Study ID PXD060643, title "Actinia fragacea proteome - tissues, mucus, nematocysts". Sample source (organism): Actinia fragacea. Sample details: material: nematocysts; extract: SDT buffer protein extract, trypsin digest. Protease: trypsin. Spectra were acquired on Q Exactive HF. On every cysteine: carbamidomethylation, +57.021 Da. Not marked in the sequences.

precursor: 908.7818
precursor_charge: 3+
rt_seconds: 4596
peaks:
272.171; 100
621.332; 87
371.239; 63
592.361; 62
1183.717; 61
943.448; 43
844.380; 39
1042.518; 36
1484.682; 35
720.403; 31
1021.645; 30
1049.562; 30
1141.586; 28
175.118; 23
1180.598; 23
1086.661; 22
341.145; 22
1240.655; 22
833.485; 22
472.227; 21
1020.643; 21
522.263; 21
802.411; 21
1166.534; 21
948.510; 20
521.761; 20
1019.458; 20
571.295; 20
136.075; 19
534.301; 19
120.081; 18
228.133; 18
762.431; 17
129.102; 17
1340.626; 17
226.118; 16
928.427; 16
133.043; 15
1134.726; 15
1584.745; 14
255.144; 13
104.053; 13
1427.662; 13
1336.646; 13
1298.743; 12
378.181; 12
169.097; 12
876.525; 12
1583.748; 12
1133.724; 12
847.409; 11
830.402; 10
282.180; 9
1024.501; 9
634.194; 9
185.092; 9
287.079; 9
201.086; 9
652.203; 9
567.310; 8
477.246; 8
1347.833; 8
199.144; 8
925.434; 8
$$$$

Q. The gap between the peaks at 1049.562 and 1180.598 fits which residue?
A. The two peaks differ by 131.036; this matches methionine (M), residue mass 131.040.

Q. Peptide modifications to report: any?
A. Yes, it has acetylation on the N-terminus.

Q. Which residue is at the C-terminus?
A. Arginine (R)

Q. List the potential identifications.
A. (+42.01)-AADKGPFDVVVVGSCMTDLVSYVPR (99%)

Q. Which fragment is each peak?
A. 104.053 is imm M | 120.081 is imm F | 133.043 is imm C(cam) | 136.075 is imm Y | 175.118 is y1 | 185.092 is b2 | 199.144 is internal-VV | 255.144 is y2-NH3 | 272.171 is y2 | 371.239 is y3 | 472.227 is b9(2+) | 521.761 is b10(2+) | 522.263 is b10(2+) M+1 | 534.301 is y4 | 571.295 is b11(2+) | 621.332 is y5 | 720.403 is y6 | 833.485 is y7 | 844.380 is b8 | 925.434 is b9-H2O | 943.448 is b9 | 948.510 is y8 | 1024.501 is b10-H2O | 1042.518 is b10 | 1049.562 is y9 | 1141.586 is b11 | 1180.598 is y10 | 1240.655 is b12 | 1340.626 is y11 | 1427.662 is y12 | 1484.682 is y13 | 1583.748 is y14 | 1584.745 is y14 M+1